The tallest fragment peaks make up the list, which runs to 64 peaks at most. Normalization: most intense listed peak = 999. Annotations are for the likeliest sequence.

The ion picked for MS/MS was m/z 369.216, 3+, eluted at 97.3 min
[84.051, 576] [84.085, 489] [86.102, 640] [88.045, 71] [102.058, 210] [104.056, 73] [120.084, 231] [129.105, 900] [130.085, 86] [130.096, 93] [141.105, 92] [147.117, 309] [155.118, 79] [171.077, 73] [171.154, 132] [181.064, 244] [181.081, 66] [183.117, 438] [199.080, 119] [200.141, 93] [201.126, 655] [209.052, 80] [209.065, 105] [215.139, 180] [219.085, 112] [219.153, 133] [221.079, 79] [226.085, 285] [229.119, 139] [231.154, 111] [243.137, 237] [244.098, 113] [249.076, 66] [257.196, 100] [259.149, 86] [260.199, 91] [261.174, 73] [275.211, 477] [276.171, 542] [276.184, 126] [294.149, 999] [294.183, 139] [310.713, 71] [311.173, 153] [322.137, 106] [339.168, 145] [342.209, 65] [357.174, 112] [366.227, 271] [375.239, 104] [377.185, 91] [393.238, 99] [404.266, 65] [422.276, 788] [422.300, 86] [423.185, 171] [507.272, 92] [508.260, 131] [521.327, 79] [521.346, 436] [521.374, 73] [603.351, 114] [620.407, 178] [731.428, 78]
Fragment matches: y3 at 422.276 | y2 at 275.211 | y4 at 521.346 | b2-H2O at 226.085 | y6-H2O++ at 366.227 | Imm-F at 120.084 | y5 at 620.407 | b3-H2O at 339.168 | b3 at 357.174 | y6++ at 375.239 | y2-H2O at 257.196 | y1-NH3 at 130.085 | y4++ at 261.174 | y5++ at 310.713 | y3-H2O at 404.266
What it could be:
  ENLEVVFKK: very strong
PTMs: none
Molecular formula: C51H84N12O15
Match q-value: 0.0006
Neutral mass: 1104.626 Da

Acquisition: Experimental condition: organism: Helicobacter pylori. The digestion used trypsin.